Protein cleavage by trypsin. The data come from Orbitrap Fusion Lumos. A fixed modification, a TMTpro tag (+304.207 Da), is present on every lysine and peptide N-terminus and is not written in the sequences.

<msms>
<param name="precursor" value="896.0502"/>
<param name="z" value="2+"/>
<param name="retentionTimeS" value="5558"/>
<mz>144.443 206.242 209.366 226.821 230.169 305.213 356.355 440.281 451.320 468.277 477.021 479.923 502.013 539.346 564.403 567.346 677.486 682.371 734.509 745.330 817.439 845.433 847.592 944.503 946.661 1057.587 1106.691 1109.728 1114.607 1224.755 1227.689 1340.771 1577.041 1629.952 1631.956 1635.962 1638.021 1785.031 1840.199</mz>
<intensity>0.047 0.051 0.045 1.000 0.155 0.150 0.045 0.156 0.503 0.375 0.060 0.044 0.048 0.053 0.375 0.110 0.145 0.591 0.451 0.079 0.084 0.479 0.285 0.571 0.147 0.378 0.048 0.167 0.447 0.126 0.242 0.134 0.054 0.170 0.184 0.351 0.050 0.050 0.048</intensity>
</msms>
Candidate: YVDYVLGILK
Estimated probability: 75%
Alternative assignments: YVDYVLGIIK (25%)
Fragment matches, taking the likeliest candidate:
b3: 682.371
b5: 944.503
y1: 451.320
b4: 845.433
y4: 734.509
b7: 1114.607
b6: 1057.587
y2: 564.403
b1: 468.277
y5: 847.592
b8: 1227.689
y7: 1109.728
a1: 440.281
intact tag: 305.213
y6: 946.661
y3: 677.486
b9: 1340.771
y8: 1224.755
b2: 567.346
a4: 817.439
a2: 539.346